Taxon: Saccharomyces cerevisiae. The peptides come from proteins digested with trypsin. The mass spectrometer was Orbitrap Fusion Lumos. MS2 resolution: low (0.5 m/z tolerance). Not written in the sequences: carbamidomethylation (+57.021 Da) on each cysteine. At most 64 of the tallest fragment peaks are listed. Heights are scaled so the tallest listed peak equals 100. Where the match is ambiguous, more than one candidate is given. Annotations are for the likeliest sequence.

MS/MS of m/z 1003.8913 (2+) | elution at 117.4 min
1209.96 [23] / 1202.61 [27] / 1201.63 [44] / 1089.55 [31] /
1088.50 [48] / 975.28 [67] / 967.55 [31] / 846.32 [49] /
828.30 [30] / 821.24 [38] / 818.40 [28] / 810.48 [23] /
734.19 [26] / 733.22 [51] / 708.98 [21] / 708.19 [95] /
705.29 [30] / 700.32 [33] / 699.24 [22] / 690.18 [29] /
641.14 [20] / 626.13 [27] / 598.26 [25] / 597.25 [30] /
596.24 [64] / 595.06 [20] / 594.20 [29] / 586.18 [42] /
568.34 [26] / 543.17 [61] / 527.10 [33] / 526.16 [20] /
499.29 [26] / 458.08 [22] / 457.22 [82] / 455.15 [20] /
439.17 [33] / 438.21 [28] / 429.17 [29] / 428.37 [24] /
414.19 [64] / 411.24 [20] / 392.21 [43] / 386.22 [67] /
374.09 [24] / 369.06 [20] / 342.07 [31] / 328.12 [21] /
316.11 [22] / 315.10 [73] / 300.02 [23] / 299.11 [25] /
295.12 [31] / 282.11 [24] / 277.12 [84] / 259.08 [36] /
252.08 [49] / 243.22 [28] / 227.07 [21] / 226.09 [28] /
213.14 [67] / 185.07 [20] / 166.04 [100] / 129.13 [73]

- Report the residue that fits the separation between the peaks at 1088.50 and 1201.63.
  The difference is 113.13, which corresponds to leucine or isoleucine (L/I), residue mass 113.08.

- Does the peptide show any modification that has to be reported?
  Yes. What should be reported: phosphorylation on S12 and oxidation on M16.

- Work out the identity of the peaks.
  166.04 (y_1+ +M[Oxidation]) | 295.12 (y_2+ +E) | 243.22 (b_2+ +KN) | 455.15 (b_4+ +PD) | 699.24 (b_6+ +ED) | 828.30 (b_7+ +E) | 975.28 (b_8+ +F) | 1088.50 (b_9+ +L) | 1201.63 (b_10+ +I) | 594.20 (y_5-H3PO4+) | 708.19 (y_6-H3PO4+) | 821.24 (y_7-H3PO4+) | 226.09 (b_2-NH3+) | 438.21 (b_4-NH3+) | 810.48 (b_7-H2O+) | 1089.55 (b_9+ iso1) | 1202.61 (b_10+ iso1)

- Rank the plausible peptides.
  KNPDEDEFLINS[Phospho]DDEM[Oxidation] - very strong

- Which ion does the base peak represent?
  The peak at m/z 166.04 comes from y_1+, that is, the last residue (M), charge 1+.

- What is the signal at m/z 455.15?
  The signal at m/z 455.15 is annotated b_4+: the first 4 residues (KNPD), charge 1+.

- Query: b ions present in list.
  b2, b4, b6, b7, b8, b9 and b10.

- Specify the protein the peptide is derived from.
  Ubiquitin-binding protein CUE5 (CUE5, Q08412), residues 396 to 411.